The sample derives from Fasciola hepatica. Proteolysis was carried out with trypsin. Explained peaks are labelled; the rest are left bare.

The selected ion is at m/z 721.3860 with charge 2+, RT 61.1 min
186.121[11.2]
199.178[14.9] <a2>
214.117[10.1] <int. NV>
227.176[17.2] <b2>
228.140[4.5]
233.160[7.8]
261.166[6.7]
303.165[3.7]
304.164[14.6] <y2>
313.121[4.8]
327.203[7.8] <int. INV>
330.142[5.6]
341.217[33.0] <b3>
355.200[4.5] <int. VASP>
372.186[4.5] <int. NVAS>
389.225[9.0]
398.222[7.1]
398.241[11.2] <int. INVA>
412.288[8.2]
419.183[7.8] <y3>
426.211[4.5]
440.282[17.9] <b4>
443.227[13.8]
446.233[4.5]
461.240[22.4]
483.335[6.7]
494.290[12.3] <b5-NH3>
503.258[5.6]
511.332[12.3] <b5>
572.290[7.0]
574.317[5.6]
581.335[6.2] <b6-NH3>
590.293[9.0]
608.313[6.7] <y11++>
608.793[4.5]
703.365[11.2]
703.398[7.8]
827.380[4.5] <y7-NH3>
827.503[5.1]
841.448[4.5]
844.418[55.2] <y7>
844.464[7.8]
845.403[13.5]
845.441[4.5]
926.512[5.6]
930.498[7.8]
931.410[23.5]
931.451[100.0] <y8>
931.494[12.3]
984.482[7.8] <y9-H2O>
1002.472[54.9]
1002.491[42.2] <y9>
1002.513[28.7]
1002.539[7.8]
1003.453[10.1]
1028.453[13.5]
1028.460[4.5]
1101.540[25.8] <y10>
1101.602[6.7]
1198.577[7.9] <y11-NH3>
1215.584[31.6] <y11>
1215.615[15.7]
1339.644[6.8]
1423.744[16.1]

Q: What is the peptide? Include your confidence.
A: LINVASPNTIDER
Confidence: 99%

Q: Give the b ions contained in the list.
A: b2, b3, b4 and b5.

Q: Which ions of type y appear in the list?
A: y2, y3, y7, y8, y9, y10 and y11.

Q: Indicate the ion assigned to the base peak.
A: It is y8 at m/z 931.451: the last 8 residues (SPNTIDER), charge 1+.